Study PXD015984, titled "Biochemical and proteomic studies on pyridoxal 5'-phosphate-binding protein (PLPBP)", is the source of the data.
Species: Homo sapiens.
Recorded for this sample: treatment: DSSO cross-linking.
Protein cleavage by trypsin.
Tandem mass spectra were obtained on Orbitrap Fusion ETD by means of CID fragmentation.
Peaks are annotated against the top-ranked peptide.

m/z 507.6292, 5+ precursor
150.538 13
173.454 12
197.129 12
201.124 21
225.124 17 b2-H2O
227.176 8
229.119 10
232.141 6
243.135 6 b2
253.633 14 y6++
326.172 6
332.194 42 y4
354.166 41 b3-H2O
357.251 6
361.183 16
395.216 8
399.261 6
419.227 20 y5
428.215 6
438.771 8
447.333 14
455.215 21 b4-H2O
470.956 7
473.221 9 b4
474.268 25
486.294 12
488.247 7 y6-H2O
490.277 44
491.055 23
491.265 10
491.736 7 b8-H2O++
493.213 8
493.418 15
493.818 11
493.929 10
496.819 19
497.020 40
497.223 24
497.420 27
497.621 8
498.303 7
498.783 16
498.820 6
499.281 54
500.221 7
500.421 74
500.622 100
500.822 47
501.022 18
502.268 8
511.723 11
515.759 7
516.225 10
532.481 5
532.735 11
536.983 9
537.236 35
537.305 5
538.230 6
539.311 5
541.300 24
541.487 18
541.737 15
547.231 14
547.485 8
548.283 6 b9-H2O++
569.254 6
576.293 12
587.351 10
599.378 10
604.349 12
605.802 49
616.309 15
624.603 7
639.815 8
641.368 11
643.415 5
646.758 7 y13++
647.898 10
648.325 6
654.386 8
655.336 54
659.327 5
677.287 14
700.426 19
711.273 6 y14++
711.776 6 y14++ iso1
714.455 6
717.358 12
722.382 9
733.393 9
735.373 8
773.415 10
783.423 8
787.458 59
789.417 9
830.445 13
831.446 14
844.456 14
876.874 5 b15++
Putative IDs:
#1 EIETYHNLLEGGQEDFESSGAGK with an aluminium ion in place of three protons (+23.958 Da) (unlocalised) (prob. 40%)